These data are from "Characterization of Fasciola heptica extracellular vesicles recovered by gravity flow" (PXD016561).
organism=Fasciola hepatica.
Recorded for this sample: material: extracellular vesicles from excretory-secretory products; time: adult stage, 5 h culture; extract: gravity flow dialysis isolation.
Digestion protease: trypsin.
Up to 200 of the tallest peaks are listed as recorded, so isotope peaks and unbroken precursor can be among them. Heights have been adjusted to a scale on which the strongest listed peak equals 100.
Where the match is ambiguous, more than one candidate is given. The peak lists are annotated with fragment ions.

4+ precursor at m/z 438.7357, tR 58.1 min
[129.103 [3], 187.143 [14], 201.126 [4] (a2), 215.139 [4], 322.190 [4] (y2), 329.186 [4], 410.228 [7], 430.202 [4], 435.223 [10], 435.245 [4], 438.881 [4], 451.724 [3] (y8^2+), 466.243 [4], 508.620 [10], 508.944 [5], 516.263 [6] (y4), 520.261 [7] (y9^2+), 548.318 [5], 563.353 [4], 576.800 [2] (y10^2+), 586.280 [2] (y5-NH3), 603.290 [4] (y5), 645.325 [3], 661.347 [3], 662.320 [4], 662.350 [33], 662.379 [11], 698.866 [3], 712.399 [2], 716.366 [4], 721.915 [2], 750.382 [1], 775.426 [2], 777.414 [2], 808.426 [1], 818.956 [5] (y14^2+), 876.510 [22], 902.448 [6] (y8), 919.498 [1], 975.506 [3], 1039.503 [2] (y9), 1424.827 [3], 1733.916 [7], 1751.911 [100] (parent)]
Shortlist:
1. DLKDKLHGELSGHFR (prob. 0.90)
Modifications: none
Theoretical neutral mass: 1750.9115 Da
Bonds covered: 7 of 14
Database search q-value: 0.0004
From protein: Annexin (D915_000997, A0A4E0S3V8)
Residues whose order the peaks leave open: L2-K5, G8-L10, G12-H13, F14-R15